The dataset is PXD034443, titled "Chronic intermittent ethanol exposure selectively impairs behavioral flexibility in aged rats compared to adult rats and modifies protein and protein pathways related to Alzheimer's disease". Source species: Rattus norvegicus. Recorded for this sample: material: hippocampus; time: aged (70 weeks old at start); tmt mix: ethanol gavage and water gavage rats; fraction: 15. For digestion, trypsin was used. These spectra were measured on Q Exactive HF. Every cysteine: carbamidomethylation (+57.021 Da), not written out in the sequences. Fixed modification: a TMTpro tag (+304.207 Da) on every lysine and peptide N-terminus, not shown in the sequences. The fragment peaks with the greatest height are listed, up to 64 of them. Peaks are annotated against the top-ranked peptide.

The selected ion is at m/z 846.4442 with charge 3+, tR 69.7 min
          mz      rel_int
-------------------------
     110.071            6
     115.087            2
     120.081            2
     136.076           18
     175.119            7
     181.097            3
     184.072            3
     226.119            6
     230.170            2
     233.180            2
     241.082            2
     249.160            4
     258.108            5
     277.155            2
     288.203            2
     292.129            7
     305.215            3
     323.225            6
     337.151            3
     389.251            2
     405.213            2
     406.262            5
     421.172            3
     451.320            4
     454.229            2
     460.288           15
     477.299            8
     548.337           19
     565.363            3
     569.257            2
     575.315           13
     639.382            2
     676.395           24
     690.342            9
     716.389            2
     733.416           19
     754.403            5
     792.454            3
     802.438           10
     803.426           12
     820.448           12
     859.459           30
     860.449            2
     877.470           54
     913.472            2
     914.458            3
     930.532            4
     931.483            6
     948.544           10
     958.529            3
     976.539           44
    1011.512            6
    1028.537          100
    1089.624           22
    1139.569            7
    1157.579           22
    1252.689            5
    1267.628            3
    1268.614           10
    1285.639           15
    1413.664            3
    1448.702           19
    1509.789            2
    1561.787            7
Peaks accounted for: 175.119 is y1 +R, 288.203 is y2 +L, 389.251 is y3 +T, 460.288 is y4 +A, 575.315 is y5 +D, 690.342 is y6 +D, 803.426 is y7 +L, 931.483 is y8 +Q, 1028.537 is y9 +P, 1157.579 is y10 +E, 1285.639 is y11 +Q, 1448.702 is y12 +Y, 1561.787 is y13 +L, 406.262 is b1 +T, 477.299 is b2 +A, 548.337 is b3 +A, 676.395 is b4 +Q, 733.416 is b5 +G, 820.448 is b6 +S, 877.470 is b7 +G, 976.539 is b8 +V, 1089.624 is b9 +L, 1252.689 is b10 +Y, 1509.789 is b12 +QE, 913.472 is y8-H2O, 914.458 is y8-NH3, 1011.512 is y9-NH3, 1139.569 is y10-H2O, 1267.628 is y11-H2O, 1268.614 is y11-NH3, 716.389 is b5-NH3, 802.438 is b6-H2O, 859.459 is b7-H2O, 860.449 is b7-NH3, 958.529 is b8-H2O, 792.454 is a6, 948.544 is a8, 226.119 is internal-PQ, 249.160 is internal-LY-CO, 258.108 is internal-QE, 277.155 is internal-LY, 292.129 is internal-YQ, 405.213 is internal-LYQ, 421.172 is internal-YQE, 454.229 is internal-PQLD, 569.257 is internal-PQLDD, 136.076 is Y immonium, 305.215 is intact tag
Putative peptide: TAAQGSGVLYQEPQLDDATLR - very strong
Modified residues: only the fixed ones
Elemental formula: C103[13C]7H178N28[15N]2O38
Monoisotopic mass: 2536.3094 Da
Mass error: +0.5 ppm
Backbone bonds with an ion: 20 of 20
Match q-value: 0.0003
Protein match: Phosphatidylinositol-3,5-bisphosphate 3-phosphatase MTMR3 (Mtmr3, Q5PQT2)
Taxon: Rattus norvegicus
Measured neutral mass: 2536.311 Da
Residues the ladder does not order: none